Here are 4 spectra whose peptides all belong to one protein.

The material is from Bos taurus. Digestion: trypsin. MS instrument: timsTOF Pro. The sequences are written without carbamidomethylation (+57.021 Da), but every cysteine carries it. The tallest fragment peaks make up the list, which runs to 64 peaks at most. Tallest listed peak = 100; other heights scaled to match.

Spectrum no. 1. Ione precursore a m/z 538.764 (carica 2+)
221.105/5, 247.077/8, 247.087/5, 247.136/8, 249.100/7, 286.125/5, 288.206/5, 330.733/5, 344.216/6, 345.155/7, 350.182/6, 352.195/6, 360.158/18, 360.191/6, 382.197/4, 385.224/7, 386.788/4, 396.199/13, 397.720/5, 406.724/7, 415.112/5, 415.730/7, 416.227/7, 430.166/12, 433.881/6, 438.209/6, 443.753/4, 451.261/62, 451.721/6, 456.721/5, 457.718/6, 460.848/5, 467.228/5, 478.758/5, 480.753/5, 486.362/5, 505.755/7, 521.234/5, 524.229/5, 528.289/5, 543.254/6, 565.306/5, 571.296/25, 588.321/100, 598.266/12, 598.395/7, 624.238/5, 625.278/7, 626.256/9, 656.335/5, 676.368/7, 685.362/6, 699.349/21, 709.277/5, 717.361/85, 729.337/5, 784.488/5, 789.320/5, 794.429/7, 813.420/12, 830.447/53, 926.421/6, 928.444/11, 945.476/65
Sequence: MDLEHYLR 0.99
What each peak is:
221.105/5 [unknown], 247.077/8 [b2], 247.087/5 [unknown], 247.136/8 [unknown], 249.100/7 [unknown], 286.125/5 [unknown], 288.206/5 [y2], 330.733/5 [unknown], 344.216/6 [unknown], 345.155/7 [unknown], 350.182/6 [y5-H2O^2+], 352.195/6 [unknown], 360.158/18 [b3], 360.191/6 [unknown], 382.197/4 [unknown], 385.224/7 [unknown], 386.788/4 [unknown], 396.199/13 [unknown], 397.720/5 [unknown], 406.724/7 [y6-H2O^2+], 415.112/5 [unknown], 415.730/7 [y6^2+], 416.227/7 [unknown], 430.166/12 [unknown], 433.881/6 [unknown], 438.209/6 [unknown], 443.753/4 [unknown], 451.261/62 [y3], 451.721/6 [unknown], 456.721/5 [unknown], 457.718/6 [unknown], 460.848/5 [unknown], 467.228/5 [unknown], 478.758/5 [unknown], 480.753/5 [unknown], 486.362/5 [unknown], 505.755/7 [unknown], 521.234/5 [unknown], 524.229/5 [unknown], 528.289/5 [unknown], 543.254/6 [internal-LEHY], 565.306/5 [unknown], 571.296/25 [y4-NH3], 588.321/100 [y4], 598.266/12 [a5], 598.395/7 [unknown], 624.238/5 [unknown], 625.278/7 [unknown], 626.256/9 [b5], 656.335/5 [unknown], 676.368/7 [unknown], 685.362/6 [unknown], 699.349/21 [y5-H2O], 709.277/5 [unknown], 717.361/85 [y5], 729.337/5 [unknown], 784.488/5 [unknown], 789.320/5 [b6], 794.429/7 [unknown], 813.420/12 [y6-NH3], 830.447/53 [y6], 926.421/6 [unknown], 928.444/11 [y7-NH3], 945.476/65 [y7]

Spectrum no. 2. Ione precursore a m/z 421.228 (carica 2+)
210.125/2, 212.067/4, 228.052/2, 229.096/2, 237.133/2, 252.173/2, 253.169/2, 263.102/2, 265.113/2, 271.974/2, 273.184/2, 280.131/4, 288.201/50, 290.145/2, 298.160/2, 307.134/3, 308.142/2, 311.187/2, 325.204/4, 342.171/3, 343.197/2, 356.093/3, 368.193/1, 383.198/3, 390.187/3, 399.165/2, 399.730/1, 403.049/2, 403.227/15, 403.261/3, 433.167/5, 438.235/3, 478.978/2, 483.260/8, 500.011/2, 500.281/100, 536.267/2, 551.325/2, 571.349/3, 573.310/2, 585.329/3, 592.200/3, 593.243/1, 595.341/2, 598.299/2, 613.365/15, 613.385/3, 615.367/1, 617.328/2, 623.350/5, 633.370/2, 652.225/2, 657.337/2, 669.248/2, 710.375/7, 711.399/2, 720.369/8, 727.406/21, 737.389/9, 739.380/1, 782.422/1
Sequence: NNLPDLR 0.99
What each peak is:
210.125/2 [unknown], 212.067/4 [b2-NH3], 228.052/2 [unknown], 229.096/2 [b2], 237.133/2 [unknown], 252.173/2 [unknown], 253.169/2 [unknown], 263.102/2 [unknown], 265.113/2 [unknown], 271.974/2 [unknown], 273.184/2 [unknown], 280.131/4 [unknown], 288.201/50 [y2], 290.145/2 [unknown], 298.160/2 [unknown], 307.134/3 [unknown], 308.142/2 [unknown], 311.187/2 [unknown], 325.204/4 [unknown], 342.171/3 [b3], 343.197/2 [unknown], 356.093/3 [unknown], 368.193/1 [unknown], 383.198/3 [unknown], 390.187/3 [unknown], 399.165/2 [unknown], 399.730/1 [unknown], 403.049/2 [unknown], 403.227/15 [y3], 403.261/3 [unknown], 433.167/5 [unknown], 438.235/3 [unknown], 478.978/2 [unknown], 483.260/8 [y4-NH3], 500.011/2 [unknown], 500.281/100 [y4], 536.267/2 [unknown], 551.325/2 [unknown], 571.349/3 [unknown], 573.310/2 [unknown], 585.329/3 [unknown], 592.200/3 [unknown], 593.243/1 [unknown], 595.341/2 [unknown], 598.299/2 [unknown], 613.365/15 [y5], 613.385/3 [unknown], 615.367/1 [unknown], 617.328/2 [unknown], 623.350/5 [unknown], 633.370/2 [unknown], 652.225/2 [unknown], 657.337/2 [unknown], 669.248/2 [unknown], 710.375/7 [y6-NH3], 711.399/2 [unknown], 720.369/8 [unknown], 727.406/21 [y6], 737.389/9 [unknown], 739.380/1 [unknown], 782.422/1 [unknown]

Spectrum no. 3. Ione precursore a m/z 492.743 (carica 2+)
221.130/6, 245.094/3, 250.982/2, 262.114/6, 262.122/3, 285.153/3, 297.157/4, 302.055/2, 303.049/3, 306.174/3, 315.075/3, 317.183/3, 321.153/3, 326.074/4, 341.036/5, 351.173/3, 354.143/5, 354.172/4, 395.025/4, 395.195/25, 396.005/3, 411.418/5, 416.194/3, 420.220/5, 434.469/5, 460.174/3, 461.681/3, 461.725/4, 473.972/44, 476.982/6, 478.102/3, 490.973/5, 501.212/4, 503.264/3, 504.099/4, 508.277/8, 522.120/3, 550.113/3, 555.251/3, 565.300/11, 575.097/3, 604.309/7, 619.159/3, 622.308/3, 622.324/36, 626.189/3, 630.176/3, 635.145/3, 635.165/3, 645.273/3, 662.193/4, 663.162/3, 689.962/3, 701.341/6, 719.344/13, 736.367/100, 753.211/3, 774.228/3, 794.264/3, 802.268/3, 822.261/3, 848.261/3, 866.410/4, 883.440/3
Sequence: TFNGGLGYR 0.98
What each peak is:
221.130/6 [a2], 245.094/3 [unknown], 250.982/2 [unknown], 262.114/6 [unknown], 262.122/3 [unknown], 285.153/3 [internal-GGLG], 297.157/4 [unknown], 302.055/2 [unknown], 303.049/3 [unknown], 306.174/3 [unknown], 315.075/3 [unknown], 317.183/3 [unknown], 321.153/3 [y2-NH3], 326.074/4 [unknown], 341.036/5 [unknown], 351.173/3 [unknown], 354.143/5 [unknown], 354.172/4 [unknown], 395.025/4 [unknown], 395.195/25 [unknown], 396.005/3 [unknown], 411.418/5 [unknown], 416.194/3 [unknown], 420.220/5 [unknown], 434.469/5 [unknown], 460.174/3 [b5-NH3], 461.681/3 [unknown], 461.725/4 [unknown], 473.972/44 [unknown], 476.982/6 [unknown], 478.102/3 [unknown], 490.973/5 [unknown], 501.212/4 [unknown], 503.264/3 [unknown], 504.099/4 [unknown], 508.277/8 [unknown], 522.120/3 [unknown], 550.113/3 [unknown], 555.251/3 [unknown], 565.300/11 [y5], 575.097/3 [unknown], 604.309/7 [unknown], 619.159/3 [unknown], 622.308/3 [unknown], 622.324/36 [y6], 626.189/3 [unknown], 630.176/3 [unknown], 635.145/3 [unknown], 635.165/3 [unknown], 645.273/3 [unknown], 662.193/4 [unknown], 663.162/3 [unknown], 689.962/3 [unknown], 701.341/6 [unknown], 719.344/13 [y7-NH3], 736.367/100 [y7], 753.211/3 [unknown], 774.228/3 [unknown], 794.264/3 [unknown], 802.268/3 [unknown], 822.261/3 [unknown], 848.261/3 [unknown], 866.410/4 [y8-NH3], 883.440/3 [y8]

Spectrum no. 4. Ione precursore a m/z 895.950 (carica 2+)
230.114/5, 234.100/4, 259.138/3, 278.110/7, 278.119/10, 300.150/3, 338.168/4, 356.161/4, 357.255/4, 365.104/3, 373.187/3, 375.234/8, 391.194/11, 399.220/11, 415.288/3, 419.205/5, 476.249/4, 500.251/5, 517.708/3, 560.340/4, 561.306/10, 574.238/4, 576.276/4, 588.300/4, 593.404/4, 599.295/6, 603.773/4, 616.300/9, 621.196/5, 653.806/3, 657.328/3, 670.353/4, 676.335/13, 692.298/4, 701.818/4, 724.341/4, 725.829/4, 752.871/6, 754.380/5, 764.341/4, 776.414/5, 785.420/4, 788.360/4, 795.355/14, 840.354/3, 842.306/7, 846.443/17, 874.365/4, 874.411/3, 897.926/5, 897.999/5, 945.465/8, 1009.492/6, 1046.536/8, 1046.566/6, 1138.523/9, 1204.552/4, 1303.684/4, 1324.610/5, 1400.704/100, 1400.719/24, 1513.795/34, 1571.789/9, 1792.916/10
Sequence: YNLPGAESLAVDWVTR 0.99
What each peak is:
230.114/5 [unknown], 234.100/4 [unknown], 259.138/3 [y2-NH3], 278.110/7 [b2], 278.119/10 [unknown], 300.150/3 [unknown], 338.168/4 [unknown], 356.161/4 [unknown], 357.255/4 [unknown], 365.104/3 [unknown], 373.187/3 [b3-H2O], 375.234/8 [y3], 391.194/11 [b3], 399.220/11 [internal-LAVD], 415.288/3 [unknown], 419.205/5 [unknown], 476.249/4 [unknown], 500.251/5 [internal-VDWV], 517.708/3 [unknown], 560.340/4 [unknown], 561.306/10 [y4], 574.238/4 [unknown], 576.276/4 [unknown], 588.300/4 [y10^2+], 593.404/4 [unknown], 599.295/6 [unknown], 603.773/4 [unknown], 616.300/9 [b6], 621.196/5 [unknown], 653.806/3 [unknown], 657.328/3 [unknown], 670.353/4 [unknown], 676.335/13 [y5], 692.298/4 [unknown], 701.818/4 [unknown], 724.341/4 [unknown], 725.829/4 [unknown], 752.871/6 [unknown], 754.380/5 [unknown], 764.341/4 [unknown], 776.414/5 [unknown], 785.420/4 [unknown], 788.360/4 [unknown], 795.355/14 [unknown], 840.354/3 [unknown], 842.306/7 [unknown], 846.443/17 [y7], 874.365/4 [unknown], 874.411/3 [unknown], 897.926/5 [unknown], 897.999/5 [unknown], 945.465/8 [b9], 1009.492/6 [unknown], 1046.536/8 [unknown], 1046.566/6 [y9], 1138.523/9 [unknown], 1204.552/4 [unknown], 1303.684/4 [y12], 1324.610/5 [unknown], 1400.704/100 [unknown], 1400.719/24 [y13], 1513.795/34 [y14], 1571.789/9 [unknown], 1792.916/10 [unknown]

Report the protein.
Low-density lipoprotein receptor-related protein 2 (LRP2, F1N6H1).